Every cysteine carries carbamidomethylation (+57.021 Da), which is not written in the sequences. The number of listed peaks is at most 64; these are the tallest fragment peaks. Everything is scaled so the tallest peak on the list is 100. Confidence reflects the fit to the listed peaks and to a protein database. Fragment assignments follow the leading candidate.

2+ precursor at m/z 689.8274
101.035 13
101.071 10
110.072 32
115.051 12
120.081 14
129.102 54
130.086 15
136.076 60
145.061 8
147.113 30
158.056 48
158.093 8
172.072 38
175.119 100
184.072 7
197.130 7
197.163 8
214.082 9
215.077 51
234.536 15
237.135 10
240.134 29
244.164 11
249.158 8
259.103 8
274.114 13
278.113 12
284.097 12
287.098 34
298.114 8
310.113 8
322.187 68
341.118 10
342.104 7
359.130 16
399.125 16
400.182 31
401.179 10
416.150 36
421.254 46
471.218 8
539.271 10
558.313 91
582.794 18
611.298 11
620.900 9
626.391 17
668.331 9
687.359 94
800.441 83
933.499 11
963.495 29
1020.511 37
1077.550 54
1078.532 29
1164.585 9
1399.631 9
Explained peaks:
175.12  y1
322.19  y2
421.25  y3
558.31  y4
687.36  y5
800.44  y6
963.50  y7
1020.51  y8
1077.55  y9
539.27  y9²⁺
1164.59  y10
582.79  y10²⁺
611.30  y11²⁺
101.04  b1
158.06  b2
215.08  b3
359.13  b5
416.15  b6
158.09  y1-NH3
284.10  b4-H2O
341.12  b5-H2O
115.05  internal GG
145.06  internal GS
237.14  internal HV
259.10  internal GGSG
278.11  internal GGY
110.07  imm. H
120.08  imm. F
136.08  imm. Y
Potential peptides:
1. [Carbamyl]-GGGSGGYLEHVFR - 99%
Modified residues: carbamylation on the N-terminus; Formula: C60H87N19O19; Explained intensity: 68%; Bonds covered: 12 of 12; Organism: Homo sapiens; Measured neutral mass: 1377.640 Da; Order not shown by the fragments: none

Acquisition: Sampled organism(s): Homo sapiens. Sample conditions: material: lung tissue; clinical group: lung squamous cell carcinoma tumor; method: label-free LC-MS/MS, Q Exactive, basic reversed-phase fractionation; fraction: bRPLC fraction 09. The protease used was trypsin. The spectra were recorded with HCD fragmentation.